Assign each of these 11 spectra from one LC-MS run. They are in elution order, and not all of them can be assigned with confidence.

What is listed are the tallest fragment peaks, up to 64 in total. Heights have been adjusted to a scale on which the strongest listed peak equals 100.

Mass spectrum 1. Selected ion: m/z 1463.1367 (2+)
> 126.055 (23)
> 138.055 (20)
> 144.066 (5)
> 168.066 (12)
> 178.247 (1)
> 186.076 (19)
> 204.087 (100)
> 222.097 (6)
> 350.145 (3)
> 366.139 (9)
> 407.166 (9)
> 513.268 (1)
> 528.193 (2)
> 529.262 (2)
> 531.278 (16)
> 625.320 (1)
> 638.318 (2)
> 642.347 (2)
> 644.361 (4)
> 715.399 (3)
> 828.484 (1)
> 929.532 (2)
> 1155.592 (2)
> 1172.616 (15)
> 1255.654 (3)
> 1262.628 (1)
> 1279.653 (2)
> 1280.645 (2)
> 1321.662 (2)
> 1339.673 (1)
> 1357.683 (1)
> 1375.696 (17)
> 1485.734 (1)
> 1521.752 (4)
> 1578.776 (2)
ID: NETLALPAESK carrying about 1753 Da of N-glycan of unsettled composition
Assignment confidence: 90%
Labelled peaks: ox HexNAc fragment 138.06; ox HexNAc fragment 144.07; ox HexNAc-2H2O 168.07; ox HexNAc-H2O 186.08; ox HexNAc 204.09; ox HexHexNAc 366.14; y5-H2O 513.27; ox Hex2HexNAc 528.19; b5 529.26; y5 531.28; b6-NH3 625.32; b6 642.35; y6 644.36; y7 715.40; y8 828.48; y9 929.53; Y0 1172.62; Y1 1375.70; Y1+Fuc 1521.75; Y2 1578.78

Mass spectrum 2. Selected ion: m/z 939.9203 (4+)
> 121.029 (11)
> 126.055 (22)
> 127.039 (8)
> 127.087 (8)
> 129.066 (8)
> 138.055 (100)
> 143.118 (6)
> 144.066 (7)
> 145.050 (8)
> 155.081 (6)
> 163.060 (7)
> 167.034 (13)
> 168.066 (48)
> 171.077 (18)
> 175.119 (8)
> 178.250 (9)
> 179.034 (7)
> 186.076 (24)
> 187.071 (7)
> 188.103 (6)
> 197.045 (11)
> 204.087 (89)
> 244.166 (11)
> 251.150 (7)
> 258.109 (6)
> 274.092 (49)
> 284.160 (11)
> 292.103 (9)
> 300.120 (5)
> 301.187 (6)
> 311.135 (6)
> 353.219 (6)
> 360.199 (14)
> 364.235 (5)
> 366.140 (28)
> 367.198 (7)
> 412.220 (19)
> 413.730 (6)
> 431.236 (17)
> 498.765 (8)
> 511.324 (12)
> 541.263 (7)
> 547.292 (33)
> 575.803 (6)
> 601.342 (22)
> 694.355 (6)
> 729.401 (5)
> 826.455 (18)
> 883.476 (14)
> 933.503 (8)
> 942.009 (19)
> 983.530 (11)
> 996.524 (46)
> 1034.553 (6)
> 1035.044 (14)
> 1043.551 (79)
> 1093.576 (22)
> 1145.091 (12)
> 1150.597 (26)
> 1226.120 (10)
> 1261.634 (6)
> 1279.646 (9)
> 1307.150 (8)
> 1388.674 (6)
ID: LHINHNN[Glycan:HexNAc3Hex6NeuAc1]LTESVGPLPK isolated at M+1
Assignment confidence: 90%
From protein: Lumican (LUM, P51884)
Labelled peaks: int GP-CO 127.09; ox HexNAc fragment 138.06; ox HexNAc fragment 144.07; int GP 155.08; ox HexNAc-2H2O 168.07; ox HexNAc-H2O 186.08; ox HexNAc 204.09; y2 244.17; b2 251.15; ox NeuAc-H2O 274.09; ox NeuAc 292.10; b3 364.24; ox HexHexNAc 366.14; y5 511.32; b15³⁺ 547.29; Y0²⁺ 942.01; Y1²⁺ 1043.55; Y2²⁺ 1145.09; Y3²⁺ 1226.12; Y4²⁺ 1307.15

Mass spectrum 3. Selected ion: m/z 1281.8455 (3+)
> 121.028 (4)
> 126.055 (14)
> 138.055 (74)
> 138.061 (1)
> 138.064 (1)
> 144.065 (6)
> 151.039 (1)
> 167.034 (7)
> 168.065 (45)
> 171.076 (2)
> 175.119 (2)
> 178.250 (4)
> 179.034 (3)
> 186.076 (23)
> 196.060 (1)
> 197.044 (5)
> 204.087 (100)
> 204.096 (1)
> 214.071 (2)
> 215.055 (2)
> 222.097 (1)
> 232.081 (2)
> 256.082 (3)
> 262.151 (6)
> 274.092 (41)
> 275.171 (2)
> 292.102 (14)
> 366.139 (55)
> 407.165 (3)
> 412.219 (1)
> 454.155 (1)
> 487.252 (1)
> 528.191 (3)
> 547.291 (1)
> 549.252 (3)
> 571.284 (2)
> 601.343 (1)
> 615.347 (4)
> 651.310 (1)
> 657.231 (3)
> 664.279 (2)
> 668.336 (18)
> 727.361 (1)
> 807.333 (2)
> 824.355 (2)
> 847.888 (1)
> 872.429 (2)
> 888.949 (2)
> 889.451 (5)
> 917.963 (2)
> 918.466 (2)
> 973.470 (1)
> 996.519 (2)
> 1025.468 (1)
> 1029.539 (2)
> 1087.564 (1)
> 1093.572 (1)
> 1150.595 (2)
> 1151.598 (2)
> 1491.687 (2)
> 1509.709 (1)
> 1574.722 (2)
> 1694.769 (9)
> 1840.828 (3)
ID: FEN[Glycan:HexNAc4Hex5Fuc1NeuAc2]QTGFPPPDSR isolated at M+1
Assignment confidence: 90%
From protein: Versican core protein (VCAN, P13611)
Labelled peaks: ox HexNAc fragment 138.06; ox HexNAc fragment 144.07; ox HexNAc-2H2O 168.07; y1 175.12; ox HexNAc-H2O 186.08; ox HexNAc 204.09; y2 262.15; ox NeuAc-H2O 274.09; ox NeuAc 292.10; ox HexHexNAc 366.14; ox Hex2HexNAc 528.19; y5 571.28; y6-NH3 651.31; ox HexHexNAcNeuAc 657.23; y6 668.34; b7-NH3 807.33; b7 824.36; Y1²⁺ 847.89; y8 872.43; y9 973.47; Y0 1491.69; Y1 1694.77; Y1+Fuc 1840.83

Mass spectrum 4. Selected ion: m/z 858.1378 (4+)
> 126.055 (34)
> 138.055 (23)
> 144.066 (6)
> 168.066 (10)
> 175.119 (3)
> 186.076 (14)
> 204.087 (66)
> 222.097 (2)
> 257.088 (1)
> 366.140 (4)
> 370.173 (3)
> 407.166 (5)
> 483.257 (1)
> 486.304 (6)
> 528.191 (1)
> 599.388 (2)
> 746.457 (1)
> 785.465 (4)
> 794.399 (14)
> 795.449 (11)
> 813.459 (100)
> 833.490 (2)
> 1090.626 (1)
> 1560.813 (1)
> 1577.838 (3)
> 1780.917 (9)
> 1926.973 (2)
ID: MIEN[Glycan:HexNAc6Hex3Fuc1]GSLSFLPTLR isolated at M+1
Assignment confidence: 90%
From protein: Biglycan (BGN, P21810)
Labelled peaks: ox HexNAc fragment 138.06; ox HexNAc fragment 144.07; ox HexNAc-2H2O 168.07; y1 175.12; ox HexNAc-H2O 186.08; ox HexNAc 204.09; ox HexHexNAc 366.14; y4 486.30; ox Hex2HexNAc 528.19; y5 599.39; y6 746.46; y7 833.49; y10 1090.63; Y0 1577.84; Y1 1780.92; Y1+Fuc 1926.97

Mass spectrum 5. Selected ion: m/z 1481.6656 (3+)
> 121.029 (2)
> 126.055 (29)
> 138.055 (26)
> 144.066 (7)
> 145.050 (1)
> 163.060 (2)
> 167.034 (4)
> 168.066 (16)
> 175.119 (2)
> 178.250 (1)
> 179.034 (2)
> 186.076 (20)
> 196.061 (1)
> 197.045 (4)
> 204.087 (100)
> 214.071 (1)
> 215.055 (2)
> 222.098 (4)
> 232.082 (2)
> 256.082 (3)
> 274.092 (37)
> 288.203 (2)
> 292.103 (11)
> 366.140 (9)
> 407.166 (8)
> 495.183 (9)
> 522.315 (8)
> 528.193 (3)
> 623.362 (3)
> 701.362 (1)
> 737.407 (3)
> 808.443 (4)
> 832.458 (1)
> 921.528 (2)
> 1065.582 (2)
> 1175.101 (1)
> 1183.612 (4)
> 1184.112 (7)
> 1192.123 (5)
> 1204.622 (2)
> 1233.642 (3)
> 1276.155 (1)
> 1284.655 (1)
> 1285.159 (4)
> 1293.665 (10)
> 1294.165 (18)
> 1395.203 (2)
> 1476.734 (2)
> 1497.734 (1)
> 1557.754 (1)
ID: LGLSFNSISAVDNGSLANTPHLR with an N-glycan of about 2060 Da, composition not settled
Assignment confidence: 90%
Labelled peaks: ox HexNAc fragment 138.06; ox HexNAc fragment 144.07; ox HexNAc-2H2O 168.07; y1 175.12; ox HexNAc-H2O 186.08; ox HexNAc 204.09; ox NeuAc-H2O 274.09; y2 288.20; ox NeuAc 292.10; ox HexHexNAc 366.14; y4 522.32; ox Hex2HexNAc 528.19; y5 623.36; b7-H2O 701.36; y6 737.41; y7 808.44; b8 832.46; y8 921.53; y10 1065.58; Y0²⁺ 1192.12; b12 1204.62; Y1²⁺ 1293.67; Y1²⁺ M+1 1294.17; Y2²⁺ 1395.20

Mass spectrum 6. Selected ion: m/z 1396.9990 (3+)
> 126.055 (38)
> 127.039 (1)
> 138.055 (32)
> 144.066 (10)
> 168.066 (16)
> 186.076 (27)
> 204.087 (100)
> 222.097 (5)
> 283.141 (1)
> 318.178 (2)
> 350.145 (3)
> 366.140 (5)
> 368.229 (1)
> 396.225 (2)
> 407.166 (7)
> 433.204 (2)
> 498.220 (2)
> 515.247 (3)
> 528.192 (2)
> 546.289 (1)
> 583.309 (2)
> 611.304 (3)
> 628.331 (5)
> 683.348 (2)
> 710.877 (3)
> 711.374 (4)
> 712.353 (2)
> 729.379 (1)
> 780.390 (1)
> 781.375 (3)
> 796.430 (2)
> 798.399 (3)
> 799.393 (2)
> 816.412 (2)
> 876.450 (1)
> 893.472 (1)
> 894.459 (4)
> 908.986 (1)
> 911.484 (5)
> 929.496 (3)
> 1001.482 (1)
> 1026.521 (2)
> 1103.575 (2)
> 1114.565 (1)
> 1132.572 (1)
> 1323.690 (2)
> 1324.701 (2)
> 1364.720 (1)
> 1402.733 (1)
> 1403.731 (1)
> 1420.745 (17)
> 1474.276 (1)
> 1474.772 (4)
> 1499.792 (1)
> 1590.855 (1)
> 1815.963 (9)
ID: unknown

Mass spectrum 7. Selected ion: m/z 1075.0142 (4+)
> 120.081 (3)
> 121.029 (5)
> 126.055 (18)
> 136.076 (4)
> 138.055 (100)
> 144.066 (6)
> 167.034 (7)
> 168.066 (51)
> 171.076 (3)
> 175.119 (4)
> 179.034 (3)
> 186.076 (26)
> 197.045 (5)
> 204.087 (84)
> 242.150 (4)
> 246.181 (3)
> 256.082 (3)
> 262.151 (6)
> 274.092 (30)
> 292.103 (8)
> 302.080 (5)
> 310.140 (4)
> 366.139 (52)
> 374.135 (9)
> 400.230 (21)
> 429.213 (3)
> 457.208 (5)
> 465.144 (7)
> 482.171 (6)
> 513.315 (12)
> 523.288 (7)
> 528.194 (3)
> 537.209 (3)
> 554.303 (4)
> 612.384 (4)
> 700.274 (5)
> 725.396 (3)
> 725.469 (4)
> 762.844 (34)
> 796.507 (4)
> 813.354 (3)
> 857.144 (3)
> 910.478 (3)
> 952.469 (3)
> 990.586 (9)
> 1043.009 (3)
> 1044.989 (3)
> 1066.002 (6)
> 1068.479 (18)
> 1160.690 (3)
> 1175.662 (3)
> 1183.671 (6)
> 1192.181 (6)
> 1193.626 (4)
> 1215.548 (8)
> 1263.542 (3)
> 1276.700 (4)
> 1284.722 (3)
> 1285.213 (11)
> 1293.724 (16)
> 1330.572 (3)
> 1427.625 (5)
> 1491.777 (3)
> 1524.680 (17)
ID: QLINALQIN[Glycan:HexNAc4Hex5NeuAc1]NTAVGHALVLPAGR
Assignment confidence: 90%
From protein: Collagen alpha-3(VI) chain (COL6A3, P12111)
Labelled peaks: ox HexNAc fragment 138.06; ox HexNAc fragment 144.07; ox HexNAc-2H2O 168.07; y1 175.12; ox HexNAc-H2O 186.08; ox HexNAc 204.09; b2 242.15; ox NeuAc-H2O 274.09; ox NeuAc 292.10; ox HexHexNAc 366.14; y4 400.23; y5 513.32; b5-NH3 523.29; ox Hex2HexNAc 528.19; y6 612.38; y7 725.47; y8 796.51; y10 990.59; y12 1160.69; Y0²⁺ 1192.18; b12-H2O 1276.70; Y1²⁺ 1293.72

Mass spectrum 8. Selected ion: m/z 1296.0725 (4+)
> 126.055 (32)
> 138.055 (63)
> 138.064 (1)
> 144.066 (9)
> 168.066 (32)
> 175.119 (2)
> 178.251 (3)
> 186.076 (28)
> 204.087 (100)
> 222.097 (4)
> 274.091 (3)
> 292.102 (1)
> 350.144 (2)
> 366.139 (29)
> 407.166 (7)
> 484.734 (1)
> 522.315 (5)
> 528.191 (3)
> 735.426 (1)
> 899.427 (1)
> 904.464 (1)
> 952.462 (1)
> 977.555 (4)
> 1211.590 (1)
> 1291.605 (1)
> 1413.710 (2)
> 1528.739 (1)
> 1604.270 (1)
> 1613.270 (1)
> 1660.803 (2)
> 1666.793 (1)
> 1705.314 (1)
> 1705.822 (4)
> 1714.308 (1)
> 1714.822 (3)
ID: none found

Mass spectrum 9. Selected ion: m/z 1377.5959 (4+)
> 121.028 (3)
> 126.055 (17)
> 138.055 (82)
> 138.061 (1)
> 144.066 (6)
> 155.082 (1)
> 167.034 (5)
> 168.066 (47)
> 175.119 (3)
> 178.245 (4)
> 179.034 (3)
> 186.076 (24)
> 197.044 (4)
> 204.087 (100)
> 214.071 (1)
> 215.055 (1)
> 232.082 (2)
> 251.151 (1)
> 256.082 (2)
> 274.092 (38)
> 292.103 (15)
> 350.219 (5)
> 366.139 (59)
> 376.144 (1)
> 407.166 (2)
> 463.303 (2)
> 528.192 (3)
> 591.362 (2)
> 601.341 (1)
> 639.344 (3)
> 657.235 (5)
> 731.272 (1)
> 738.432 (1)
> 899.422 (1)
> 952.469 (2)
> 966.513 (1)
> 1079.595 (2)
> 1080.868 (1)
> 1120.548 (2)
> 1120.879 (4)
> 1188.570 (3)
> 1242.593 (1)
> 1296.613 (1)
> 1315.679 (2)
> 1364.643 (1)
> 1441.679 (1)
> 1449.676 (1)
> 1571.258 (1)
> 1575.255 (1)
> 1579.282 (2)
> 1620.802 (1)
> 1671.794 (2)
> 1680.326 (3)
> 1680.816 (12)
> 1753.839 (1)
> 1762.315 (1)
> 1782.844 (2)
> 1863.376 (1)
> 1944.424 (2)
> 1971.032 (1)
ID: unassigned

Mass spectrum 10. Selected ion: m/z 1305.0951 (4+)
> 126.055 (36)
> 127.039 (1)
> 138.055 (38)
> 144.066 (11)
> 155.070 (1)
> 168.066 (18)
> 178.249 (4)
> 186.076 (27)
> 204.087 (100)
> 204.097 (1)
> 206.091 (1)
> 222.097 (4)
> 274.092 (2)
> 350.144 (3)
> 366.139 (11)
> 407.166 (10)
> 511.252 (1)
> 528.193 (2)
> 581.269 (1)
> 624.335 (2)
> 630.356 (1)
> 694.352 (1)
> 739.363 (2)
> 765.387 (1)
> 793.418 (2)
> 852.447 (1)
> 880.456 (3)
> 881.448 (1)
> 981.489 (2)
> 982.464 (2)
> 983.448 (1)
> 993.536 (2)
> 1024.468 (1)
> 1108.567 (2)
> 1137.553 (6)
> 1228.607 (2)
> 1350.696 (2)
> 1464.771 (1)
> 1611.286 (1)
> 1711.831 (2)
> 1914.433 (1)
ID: not identified

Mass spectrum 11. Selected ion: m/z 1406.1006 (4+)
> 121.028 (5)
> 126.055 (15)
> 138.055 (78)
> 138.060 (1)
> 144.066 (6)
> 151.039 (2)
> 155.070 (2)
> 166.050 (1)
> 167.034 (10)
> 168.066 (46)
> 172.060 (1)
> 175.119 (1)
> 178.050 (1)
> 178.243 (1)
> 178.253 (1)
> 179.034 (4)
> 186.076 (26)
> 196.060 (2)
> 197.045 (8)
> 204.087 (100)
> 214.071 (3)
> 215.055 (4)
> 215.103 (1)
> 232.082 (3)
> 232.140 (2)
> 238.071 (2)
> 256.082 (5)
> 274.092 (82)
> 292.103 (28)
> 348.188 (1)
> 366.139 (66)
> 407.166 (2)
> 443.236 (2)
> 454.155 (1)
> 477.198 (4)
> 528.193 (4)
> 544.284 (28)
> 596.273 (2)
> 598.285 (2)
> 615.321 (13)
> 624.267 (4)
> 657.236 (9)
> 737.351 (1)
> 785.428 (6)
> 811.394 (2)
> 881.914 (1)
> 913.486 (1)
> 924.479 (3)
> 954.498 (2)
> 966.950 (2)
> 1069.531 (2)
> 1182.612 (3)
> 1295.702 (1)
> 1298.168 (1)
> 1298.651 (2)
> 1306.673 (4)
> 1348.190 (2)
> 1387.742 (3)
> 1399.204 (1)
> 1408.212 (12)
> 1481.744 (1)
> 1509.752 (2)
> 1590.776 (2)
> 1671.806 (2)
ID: AFENVTDLQWLILDHNLLENSK plus an N-glycan near 3009 Da; its composition is open
Assignment confidence: 90%
Labelled peaks: ox HexNAc fragment 138.06; ox HexNAc fragment 144.07; ox HexNAc-2H2O 168.07; ox HexNAc-H2O 186.08; ox HexNAc 204.09; ox NeuAc-H2O 274.09; ox NeuAc 292.10; y3 348.19; ox HexHexNAc 366.14; ox Hex2HexNAc 528.19; ox HexHexNAcNeuAc 657.24; y8 954.50; y9 1069.53; y10 1182.61; y11 1295.70; Y0²⁺ 1306.67; Y1²⁺ 1408.21; Y2²⁺ 1509.75; Y3²⁺ 1590.78; Y4²⁺ 1671.81

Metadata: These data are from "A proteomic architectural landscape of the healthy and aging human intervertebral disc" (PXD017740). Sampled organism(s): Homo sapiens. Spatial proteomics of human lumbar intervertebral discs from a young and an aged cadaver, sampling 11 locations (outer and inner annulus fibrosus, nucleus pulposus and transition zone) across three disc levels to build a reference proteome and describe age-related changes. Proteins were digested with trypsin. The fragmentation method was HCD, and the measurements were made on Orbitrap Fusion Lumos.